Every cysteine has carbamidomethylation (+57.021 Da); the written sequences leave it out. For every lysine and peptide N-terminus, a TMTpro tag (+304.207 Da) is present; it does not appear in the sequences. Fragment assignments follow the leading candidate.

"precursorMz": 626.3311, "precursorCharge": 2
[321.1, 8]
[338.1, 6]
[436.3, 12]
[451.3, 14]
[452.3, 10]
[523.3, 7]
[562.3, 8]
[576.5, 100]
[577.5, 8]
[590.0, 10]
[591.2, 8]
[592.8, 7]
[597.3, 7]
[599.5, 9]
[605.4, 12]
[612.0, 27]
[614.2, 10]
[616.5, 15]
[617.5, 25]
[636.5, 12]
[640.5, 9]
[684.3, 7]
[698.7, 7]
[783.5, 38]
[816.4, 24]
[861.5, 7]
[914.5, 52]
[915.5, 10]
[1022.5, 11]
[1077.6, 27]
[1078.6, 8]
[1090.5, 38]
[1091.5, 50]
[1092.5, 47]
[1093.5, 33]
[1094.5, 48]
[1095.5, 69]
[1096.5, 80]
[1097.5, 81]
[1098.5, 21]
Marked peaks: {"y2 +YR": 338.1, "y4 +FM": 616.5, "y6 +SL": 816.4, "b1 +M": 436.3, "b2 +S": 523.3, "b3 +L": 636.5, "b4 +F": 783.5, "b5 +M": 914.5, "b6 +Y": 1077.6, "y2-NH3": 321.1, "precursor-H2O^2": 617.5, "b5+i": 915.5, "b6+i": 1078.6}
First choice: MSLFMYR (confident, 99%)
Elemental formula: C51[13C]7H91N11[15N]2O13S2
Mass error: +0.0 ppm
Intensity explained: 25%
Backbone bonds with an ion: 6 of 6
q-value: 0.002
Order not shown by the fragments: none

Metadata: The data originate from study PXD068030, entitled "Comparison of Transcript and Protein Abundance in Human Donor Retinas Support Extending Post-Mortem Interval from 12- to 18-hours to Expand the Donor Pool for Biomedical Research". The specimen is from Homo sapiens. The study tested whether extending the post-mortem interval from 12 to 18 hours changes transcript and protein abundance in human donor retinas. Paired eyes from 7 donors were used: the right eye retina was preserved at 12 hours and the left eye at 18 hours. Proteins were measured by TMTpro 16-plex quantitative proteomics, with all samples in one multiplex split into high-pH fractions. The proteins underwent trypsin digestion. Instrument used: Orbitrap Eclipse. Fragmentation used: CID. Fragment tolerance: 0.5 m/z.